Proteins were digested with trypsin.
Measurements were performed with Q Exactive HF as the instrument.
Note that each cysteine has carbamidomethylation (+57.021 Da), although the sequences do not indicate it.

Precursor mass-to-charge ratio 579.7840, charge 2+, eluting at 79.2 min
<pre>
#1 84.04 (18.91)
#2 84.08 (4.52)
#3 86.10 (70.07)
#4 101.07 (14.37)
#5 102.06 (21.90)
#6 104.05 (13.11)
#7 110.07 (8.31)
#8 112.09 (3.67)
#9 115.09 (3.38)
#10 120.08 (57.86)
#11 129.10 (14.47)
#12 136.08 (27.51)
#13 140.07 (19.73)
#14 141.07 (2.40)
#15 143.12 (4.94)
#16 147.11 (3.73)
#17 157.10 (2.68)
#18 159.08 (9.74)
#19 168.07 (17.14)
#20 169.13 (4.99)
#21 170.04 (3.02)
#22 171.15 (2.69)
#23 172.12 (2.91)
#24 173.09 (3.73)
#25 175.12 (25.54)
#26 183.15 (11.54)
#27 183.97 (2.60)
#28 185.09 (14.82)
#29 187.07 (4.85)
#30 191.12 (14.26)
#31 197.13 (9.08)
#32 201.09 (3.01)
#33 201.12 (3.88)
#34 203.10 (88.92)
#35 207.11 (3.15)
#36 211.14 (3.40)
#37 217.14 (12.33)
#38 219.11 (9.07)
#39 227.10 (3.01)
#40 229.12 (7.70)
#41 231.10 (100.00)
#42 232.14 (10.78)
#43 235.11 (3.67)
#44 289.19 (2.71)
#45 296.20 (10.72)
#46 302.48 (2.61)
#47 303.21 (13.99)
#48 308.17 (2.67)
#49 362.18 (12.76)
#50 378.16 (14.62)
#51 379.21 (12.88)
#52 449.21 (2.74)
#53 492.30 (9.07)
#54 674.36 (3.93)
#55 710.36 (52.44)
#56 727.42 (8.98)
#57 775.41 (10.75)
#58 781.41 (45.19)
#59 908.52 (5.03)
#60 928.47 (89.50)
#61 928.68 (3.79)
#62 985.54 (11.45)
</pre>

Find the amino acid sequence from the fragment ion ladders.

The precursor ion (m/z 579.7840, charge 2+) has a neutral mass of 1157.553 Da.

We read the y series from the C-terminus, starting from water plus a proton (19.018):
y1 175.12: +156.10 = R
y2 232.14: +57.02 = G
y3 379.21: +147.07 = F
y4 492.30: +113.09 = L/I
y6 710.36: +218.06 = a mass that would fit A + M(+15.99), or M + S
y7 781.41: +71.05 = A
y8 928.47: +147.06 = F
The gap from the last y ion to the whole peptide (MH+) is 230.09, which corresponds to a mass that would fit E + T, or M + V

b ions: N-terminus first, starting mass one proton (1.007):
b2 231.10: +230.09 = a mass that would fit E + T, or M + V
b3 378.16: +147.06 = F
b4 449.21: +71.05 = A

So far the sequence reads [230.09]FA[218.06]LFGR, with masses in place of the unread parts. Any L could be I.

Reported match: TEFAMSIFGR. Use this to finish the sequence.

230.09 = TE (calculated 230.090)
218.06 = MS (calculated 218.073)
Total: 1157.554 Da calculated, 1157.553 Da from the precursor.

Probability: 99%
Explained peaks: 84.04 immonium E-H2O; 86.10 immonium L/I; 102.06 immonium E; 104.05 immonium M; 112.09 immonium R-NH3; 120.08 immonium F; 175.12 y1; 191.12 int. FA-CO; 201.12 int. SI; 203.10 a2; 219.11 int. FA; 231.10 b2; 232.14 y2; 362.18 y3-NH3; 378.16 b3; 379.21 y3; 449.21 b4; 492.30 y4; 710.36 y6; 781.41 y7; 928.47 y8